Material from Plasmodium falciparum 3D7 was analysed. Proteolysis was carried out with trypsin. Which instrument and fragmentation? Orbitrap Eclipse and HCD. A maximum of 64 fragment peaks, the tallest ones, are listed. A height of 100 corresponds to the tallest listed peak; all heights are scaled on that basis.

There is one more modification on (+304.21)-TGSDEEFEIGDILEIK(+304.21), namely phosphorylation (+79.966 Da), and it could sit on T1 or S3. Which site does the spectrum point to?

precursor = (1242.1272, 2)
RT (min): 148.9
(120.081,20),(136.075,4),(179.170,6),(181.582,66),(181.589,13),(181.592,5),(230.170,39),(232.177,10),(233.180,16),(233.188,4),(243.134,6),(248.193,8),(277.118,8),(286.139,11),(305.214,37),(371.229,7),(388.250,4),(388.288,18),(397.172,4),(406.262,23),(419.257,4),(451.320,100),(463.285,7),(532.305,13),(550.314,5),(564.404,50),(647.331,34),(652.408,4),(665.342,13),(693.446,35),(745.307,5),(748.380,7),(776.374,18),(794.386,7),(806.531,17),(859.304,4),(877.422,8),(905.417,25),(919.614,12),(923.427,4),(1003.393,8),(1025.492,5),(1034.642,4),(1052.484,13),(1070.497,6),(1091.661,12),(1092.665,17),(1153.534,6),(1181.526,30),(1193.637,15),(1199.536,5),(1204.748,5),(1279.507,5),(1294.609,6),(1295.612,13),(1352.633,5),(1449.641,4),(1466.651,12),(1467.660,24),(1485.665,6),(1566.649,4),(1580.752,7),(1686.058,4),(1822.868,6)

With the modification at S3, the peptide reads (+304.21)-TGS(+79.97)DEEFEIGDILEIK(+304.21). b1 at 406.262 and b2 at 463.285 will fit S3 but will not fit T1.

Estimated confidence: 0.99
Explained peaks:
451.320,y1
564.404,y2
305.214,whole tag
693.446,y3
647.331,b4-H3PO4
1181.526,b8-H3PO4
905.417,b6-H3PO4
406.262,b1
120.081,immonium F
776.374,b5-H3PO4
806.531,y4
532.305,b3-H3PO4
1052.484,b7-H3PO4
919.614,y5
1466.651,b11-H3PO4
1091.661,y7
286.139,int IGD
277.118,int EF
1003.393,b6
463.285,b2
243.134,int EI
1294.609,b9-H3PO4
745.307,b4
1279.507,b8
1204.748,y8
1034.642,y6